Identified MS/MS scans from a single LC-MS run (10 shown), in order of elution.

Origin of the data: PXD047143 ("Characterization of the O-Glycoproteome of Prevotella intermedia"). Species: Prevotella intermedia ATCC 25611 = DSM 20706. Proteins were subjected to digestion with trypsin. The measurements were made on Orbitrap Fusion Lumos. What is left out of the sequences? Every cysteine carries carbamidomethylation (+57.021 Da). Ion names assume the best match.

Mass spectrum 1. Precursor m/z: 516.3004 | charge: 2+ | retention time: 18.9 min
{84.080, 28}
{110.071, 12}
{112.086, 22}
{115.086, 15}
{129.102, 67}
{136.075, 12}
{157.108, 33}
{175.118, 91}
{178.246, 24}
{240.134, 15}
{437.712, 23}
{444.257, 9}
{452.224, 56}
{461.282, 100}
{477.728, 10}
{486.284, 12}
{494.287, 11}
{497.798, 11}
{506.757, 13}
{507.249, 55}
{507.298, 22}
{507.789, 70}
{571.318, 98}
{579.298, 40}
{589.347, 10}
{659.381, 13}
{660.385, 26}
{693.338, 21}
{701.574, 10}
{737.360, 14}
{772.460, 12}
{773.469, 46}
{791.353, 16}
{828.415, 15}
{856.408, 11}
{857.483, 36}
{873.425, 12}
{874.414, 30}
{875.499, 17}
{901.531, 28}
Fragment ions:
175.118  y1
461.282  y4
875.499  y8
571.318  b5
857.483  b8
157.108  y1-H2O
444.257  y4-NH3
507.298  precursor-H2O(2+)
507.789  precursor-NH3(2+)
84.080  K-NH3 immonium
112.086  R-NH3 immonium
Candidates, best first:
  RSVLDTGKR: good
Theoretical neutral mass: 1030.5883 Da; Precursor error: -2.0 ppm; Observed mass: 1030.586 Da
Probably co-isolated: RHGLDNYR [z=2] - y3 452.224, b5 579.298, b6 693.338, y6 737.360, b7 856.408, y7 874.414

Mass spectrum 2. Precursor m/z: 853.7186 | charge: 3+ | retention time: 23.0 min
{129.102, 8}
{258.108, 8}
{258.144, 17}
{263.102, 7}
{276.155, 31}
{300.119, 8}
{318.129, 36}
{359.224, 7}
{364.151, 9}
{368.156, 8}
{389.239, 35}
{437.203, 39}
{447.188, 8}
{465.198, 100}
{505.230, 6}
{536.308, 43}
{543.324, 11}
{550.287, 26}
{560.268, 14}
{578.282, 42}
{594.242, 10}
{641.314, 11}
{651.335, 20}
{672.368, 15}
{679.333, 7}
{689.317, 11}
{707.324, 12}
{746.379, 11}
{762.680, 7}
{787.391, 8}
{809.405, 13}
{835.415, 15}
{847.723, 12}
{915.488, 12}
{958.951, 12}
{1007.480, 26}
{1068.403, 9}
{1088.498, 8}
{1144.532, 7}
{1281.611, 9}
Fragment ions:
543.324  y5
672.368  y6
787.391  y7
915.488  y8
1281.611  y11
641.314  y11(2+)
746.379  y13(2+)
958.951  y17(2+)
1007.480  y18(2+)
258.108  b2
1068.403  b9
368.156  b3-H2O
847.723  precursor-H2O(3+)
Candidates, best first:
  EQQCPHCGAPLHNDKDEPTIGR: good
Theoretical neutral mass: 2558.1391 Da; Precursor error: -2.0 ppm; Observed mass: 2558.134 Da

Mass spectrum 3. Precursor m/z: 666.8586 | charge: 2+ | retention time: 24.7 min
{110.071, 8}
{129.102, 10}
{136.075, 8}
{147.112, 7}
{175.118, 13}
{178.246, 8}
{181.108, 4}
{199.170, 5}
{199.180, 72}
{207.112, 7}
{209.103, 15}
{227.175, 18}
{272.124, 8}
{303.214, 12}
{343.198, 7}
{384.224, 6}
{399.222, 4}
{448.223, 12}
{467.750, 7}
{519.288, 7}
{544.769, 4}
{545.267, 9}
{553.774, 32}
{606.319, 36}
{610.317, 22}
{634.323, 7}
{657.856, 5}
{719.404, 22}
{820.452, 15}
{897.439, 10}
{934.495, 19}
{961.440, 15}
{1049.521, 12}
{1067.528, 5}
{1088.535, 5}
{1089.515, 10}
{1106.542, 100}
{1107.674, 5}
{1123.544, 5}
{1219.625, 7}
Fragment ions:
175.118  y1
303.214  y2
519.288  y4
606.319  y5
719.404  y6
820.452  y7
934.495  y8
467.750  y8(2+)
1049.521  y9
1106.542  y10
553.774  y10(2+)
1219.625  y11
610.317  y11(2+)
227.175  b2
399.222  b4
1088.535  y10-H2O
1089.515  y10-NH3
544.769  y10-H2O(2+)
545.267  y10-NH3(2+)
199.180  a2
657.856  precursor-H2O(2+)
Candidates, best first:
  LIGDNTISSEKR: firm
Theoretical neutral mass: 1331.7045 Da; Precursor error: -1.4 ppm; Observed mass: 1331.703 Da

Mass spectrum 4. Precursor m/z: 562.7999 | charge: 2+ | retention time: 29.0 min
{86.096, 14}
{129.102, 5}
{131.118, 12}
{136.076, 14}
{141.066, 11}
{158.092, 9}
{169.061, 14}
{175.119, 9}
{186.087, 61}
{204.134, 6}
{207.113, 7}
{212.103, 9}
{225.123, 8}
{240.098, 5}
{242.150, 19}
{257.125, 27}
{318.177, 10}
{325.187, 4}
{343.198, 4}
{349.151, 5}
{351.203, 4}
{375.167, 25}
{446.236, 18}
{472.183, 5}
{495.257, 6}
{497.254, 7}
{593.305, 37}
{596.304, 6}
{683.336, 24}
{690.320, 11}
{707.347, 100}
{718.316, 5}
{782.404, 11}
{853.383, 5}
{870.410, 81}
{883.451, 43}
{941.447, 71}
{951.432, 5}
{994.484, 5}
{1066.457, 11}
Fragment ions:
204.134  y2
351.203  y3
495.257  y5
596.304  y6
683.336  y7
782.404  y8
883.451  y9
242.150  b2
343.198  b3
129.102  y1-H2O
994.484  y10-NH3
497.254  y10-H2O(2+)
225.123  b2-NH3
325.187  b3-H2O
349.151  internal-GSFG
86.096  L/I immonium
Candidates, best first:
  LQTVSTGSFGK: firm
Theoretical neutral mass: 1123.5873 Da; Precursor error: -1.9 ppm; Observed mass: 1123.585 Da

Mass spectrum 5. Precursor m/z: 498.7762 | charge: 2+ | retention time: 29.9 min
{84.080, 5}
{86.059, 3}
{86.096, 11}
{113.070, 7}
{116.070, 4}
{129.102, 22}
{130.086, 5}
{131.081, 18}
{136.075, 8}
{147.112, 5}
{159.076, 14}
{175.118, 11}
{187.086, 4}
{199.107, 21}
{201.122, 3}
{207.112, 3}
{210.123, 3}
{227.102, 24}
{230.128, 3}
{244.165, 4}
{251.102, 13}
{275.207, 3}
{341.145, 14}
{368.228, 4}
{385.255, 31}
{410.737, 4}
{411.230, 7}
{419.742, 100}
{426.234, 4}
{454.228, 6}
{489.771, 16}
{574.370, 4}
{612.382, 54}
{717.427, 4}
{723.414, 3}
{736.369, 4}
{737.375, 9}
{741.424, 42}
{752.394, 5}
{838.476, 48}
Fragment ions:
175.118  y1
385.255  y3
612.382  y5
741.424  y6
838.476  y7
419.742  y7(2+)
159.076  b2
368.228  y3-NH3
723.414  y6-H2O
410.737  y7-H2O(2+)
411.230  y7-NH3(2+)
131.081  a2
489.771  precursor-H2O(2+)
199.107  internal-TP
227.102  internal-PE
341.145  internal-PEN
454.228  internal-PENL
86.096  L/I immonium
Candidates, best first:
  GTPENLPIR: firm
Theoretical neutral mass: 995.5400 Da; Precursor error: -2.2 ppm; Observed mass: 995.538 Da

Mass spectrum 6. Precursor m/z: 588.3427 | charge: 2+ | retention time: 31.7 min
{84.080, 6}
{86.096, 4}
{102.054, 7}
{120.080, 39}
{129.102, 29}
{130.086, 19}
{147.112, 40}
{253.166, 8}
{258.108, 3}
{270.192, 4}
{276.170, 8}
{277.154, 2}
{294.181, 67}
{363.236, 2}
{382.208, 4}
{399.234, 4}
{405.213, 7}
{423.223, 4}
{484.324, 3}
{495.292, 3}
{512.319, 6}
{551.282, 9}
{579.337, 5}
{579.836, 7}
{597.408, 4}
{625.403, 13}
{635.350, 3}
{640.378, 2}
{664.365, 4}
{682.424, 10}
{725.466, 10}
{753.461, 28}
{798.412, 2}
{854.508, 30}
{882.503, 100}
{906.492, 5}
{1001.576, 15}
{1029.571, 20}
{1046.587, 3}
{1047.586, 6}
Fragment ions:
147.112  y1
294.181  y2
423.223  y3
551.282  y5
664.365  y6
906.492  y8
270.192  b2
399.234  b3
512.319  b4
625.403  b5
682.424  b6
753.461  b7
882.503  b8
1029.571  b9
129.102  y1-H2O
130.086  y1-NH3
276.170  y2-H2O
277.154  y2-NH3
405.213  y3-H2O
253.166  b2-NH3
382.208  b3-NH3
495.292  b4-NH3
484.324  a4
597.408  a5
725.466  a7
854.508  a8
1001.576  a9
579.337  precursor-H2O(2+)
258.108  internal-GAE
84.080  K-NH3 immonium
86.096  L/I immonium
102.054  E immonium
120.080  F immonium
Candidates, best first:
  IREIIGAEFK: firm
Theoretical neutral mass: 1174.6710 Da; Precursor error: -0.1 ppm; Observed mass: 1174.671 Da

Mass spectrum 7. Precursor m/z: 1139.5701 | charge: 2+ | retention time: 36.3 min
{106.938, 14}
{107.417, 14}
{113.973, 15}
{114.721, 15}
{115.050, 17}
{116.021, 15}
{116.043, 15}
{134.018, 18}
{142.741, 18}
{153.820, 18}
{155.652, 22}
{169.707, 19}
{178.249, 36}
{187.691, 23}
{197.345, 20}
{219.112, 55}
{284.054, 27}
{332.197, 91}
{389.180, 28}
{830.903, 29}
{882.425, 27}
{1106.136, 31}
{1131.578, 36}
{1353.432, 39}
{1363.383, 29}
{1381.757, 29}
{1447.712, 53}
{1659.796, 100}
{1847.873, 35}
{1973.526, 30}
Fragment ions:
1131.578  y9
1447.712  y12
1659.796  y14
1847.873  y16
219.112  b2
332.197  b3
Candidates, best first:
  AFLVSTPDTNTPYNEERPVK: good
Theoretical neutral mass: 2277.1277 Da; Precursor error: -0.9 ppm; Observed mass: 2277.126 Da

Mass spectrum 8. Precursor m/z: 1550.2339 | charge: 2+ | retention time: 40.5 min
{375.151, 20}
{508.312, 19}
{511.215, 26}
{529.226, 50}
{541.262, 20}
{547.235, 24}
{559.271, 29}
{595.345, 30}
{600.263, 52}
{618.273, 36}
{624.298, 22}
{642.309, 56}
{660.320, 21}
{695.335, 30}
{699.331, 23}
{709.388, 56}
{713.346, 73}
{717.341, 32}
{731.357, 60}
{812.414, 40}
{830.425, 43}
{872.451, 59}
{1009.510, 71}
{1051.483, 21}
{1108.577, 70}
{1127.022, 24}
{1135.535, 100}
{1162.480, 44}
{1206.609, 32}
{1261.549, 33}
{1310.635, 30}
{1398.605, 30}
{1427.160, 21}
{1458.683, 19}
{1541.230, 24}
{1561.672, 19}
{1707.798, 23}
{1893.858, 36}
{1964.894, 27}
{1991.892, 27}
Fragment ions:
508.312  y4
595.345  y5
709.388  y6
872.451  y7
1009.510  y8
1108.577  y9
1310.635  y11
1707.798  y14
1893.858  y16
1964.894  y17
1051.483  y18(2+)
1135.535  y20(2+)
559.271  b6
660.320  b7
731.357  b8
830.425  b9
1206.609  b13
1991.892  b20
1127.022  y20-NH3(2+)
541.262  b6-H2O
642.309  b7-H2O
713.346  b8-H2O
812.414  b9-H2O
1541.230  precursor-H2O(2+)
375.151  internal-ASSE
Candidates, best first:
  IASSEATAVPAHAGESYFSDVHYNSFITK: firm
Theoretical neutral mass: 3098.4621 Da; Precursor error: -2.9 ppm; Observed mass: 3098.453 Da

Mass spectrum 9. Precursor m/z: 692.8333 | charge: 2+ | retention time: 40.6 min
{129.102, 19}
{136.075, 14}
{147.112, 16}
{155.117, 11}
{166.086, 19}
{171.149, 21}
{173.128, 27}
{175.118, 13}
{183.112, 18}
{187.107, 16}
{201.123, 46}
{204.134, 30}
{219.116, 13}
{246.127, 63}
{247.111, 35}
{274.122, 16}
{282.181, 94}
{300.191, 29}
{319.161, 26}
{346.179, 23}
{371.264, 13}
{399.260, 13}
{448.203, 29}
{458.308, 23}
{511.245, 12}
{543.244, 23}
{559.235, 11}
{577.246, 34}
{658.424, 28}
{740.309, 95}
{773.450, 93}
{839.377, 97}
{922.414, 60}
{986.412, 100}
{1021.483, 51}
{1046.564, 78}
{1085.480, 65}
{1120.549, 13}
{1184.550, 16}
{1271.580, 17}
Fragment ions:
147.112  y1
204.134  y2
319.161  y3
448.203  y4
577.246  y5
740.309  y6
839.377  y7
986.412  y8
1085.480  y9
543.244  y9(2+)
1184.550  y10
1271.580  y11
201.123  b2
300.191  b3
399.260  b4
129.102  y1-H2O
187.107  y2-NH3
559.235  y5-H2O
922.414  y8-CH4SO
1021.483  y9-CH4SO
511.245  y9-CH4SO(2+)
1120.549  y10-CH4SO
183.112  b2-H2O
282.181  b3-H2O
173.128  a2
371.264  a4
219.116  internal-VM(+15.99)-CO
247.111  internal-VM(+15.99)
346.179  internal-VVM(+15.99)
136.075  Y immonium
Candidates, best first:
  LSVVM(+15.99)VYEEDGK: firm
Theoretical neutral mass: 1383.6592 Da; Precursor error: -5.1 ppm; Observed mass: 1383.652 Da

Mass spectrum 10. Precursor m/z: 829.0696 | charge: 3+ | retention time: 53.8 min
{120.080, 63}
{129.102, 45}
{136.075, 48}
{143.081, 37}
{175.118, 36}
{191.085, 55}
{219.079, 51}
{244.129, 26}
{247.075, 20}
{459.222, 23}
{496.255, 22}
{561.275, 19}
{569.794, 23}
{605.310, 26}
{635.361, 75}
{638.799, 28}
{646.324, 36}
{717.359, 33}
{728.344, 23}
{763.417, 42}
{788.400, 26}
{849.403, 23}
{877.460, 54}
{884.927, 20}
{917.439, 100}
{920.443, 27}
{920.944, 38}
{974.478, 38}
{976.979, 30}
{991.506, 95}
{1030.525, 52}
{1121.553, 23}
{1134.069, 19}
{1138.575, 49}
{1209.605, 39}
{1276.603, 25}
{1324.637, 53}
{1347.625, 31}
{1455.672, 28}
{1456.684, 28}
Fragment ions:
175.118  y1
635.361  y6
763.417  y7
877.460  y8
991.506  y9
496.255  y9(2+)
1138.575  y10
569.794  y10(2+)
1209.605  y11
605.310  y11(2+)
1324.637  y12
1455.672  y13
728.344  y13(2+)
849.403  y15(2+)
884.927  y16(2+)
920.443  y17(2+)
976.979  y18(2+)
1134.069  y21(2+)
219.079  b2
646.324  b6
717.359  b7
788.400  b8
917.439  b9
459.222  b9(2+)
1030.525  b10
1276.603  b12
638.799  b12(2+)
1347.625  b13
974.478  y9-NH3
1121.553  y10-NH3
561.275  y10-NH3(2+)
191.085  a2
143.081  internal-AA
244.129  internal-DK
247.075  internal-MD
120.080  F immonium
920.944  y17(2+) M+1
1456.684  y13 M+1
Candidates, best first:
  SMADKLAAEIMDAFNNQGGAFKR: firm
Theoretical neutral mass: 2484.1890 Da; Precursor error: -0.8 ppm; Observed mass: 2484.187 Da